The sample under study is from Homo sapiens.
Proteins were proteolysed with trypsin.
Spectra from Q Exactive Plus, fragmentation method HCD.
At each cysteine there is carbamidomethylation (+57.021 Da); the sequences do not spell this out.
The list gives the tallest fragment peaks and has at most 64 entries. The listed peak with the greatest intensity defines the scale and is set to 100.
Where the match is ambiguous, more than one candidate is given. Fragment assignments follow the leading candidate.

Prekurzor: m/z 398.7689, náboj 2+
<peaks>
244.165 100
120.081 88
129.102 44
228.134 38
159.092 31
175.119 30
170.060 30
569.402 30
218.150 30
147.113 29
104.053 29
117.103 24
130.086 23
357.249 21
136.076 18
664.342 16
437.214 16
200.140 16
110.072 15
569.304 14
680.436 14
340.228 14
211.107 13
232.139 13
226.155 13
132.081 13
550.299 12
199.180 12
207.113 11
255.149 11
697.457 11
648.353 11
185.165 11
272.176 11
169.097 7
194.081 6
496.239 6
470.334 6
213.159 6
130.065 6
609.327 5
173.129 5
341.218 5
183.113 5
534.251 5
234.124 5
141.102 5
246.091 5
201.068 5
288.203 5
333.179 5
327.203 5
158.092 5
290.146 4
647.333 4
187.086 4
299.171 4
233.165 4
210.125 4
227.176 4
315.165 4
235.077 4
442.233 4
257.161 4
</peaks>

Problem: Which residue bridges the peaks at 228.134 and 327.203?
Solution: Delta = 99.069; match: valine (V) (residue mass 99.068).

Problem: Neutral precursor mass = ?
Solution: 795.523 Da, found by subtracting 1.00728 from the m/z and multiplying the difference by 2.

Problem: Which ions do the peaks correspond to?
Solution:
* 147.113 = y1 +K
* 244.165 = y2 +P
* 357.249 = y3 +L
* 470.334 = y4 +I
* 569.402 = y5 +V
* 697.457 = y6 +Q
* 228.134 = b2 +VQ
* 327.203 = b3 +V
* 129.102 = y1-H2O
* 130.086 = y1-NH3
* 226.155 = y2-H2O
* 680.436 = y6-NH3
* 210.125 = b2-H2O
* 211.107 = b2-NH3
* 200.140 = a2
* 341.218 = internal QVI

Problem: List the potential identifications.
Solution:
1. VQVILPK [99%]

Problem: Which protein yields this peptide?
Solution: Glia-derived nexin (SERPINE2, P07093), residues 289 to 295.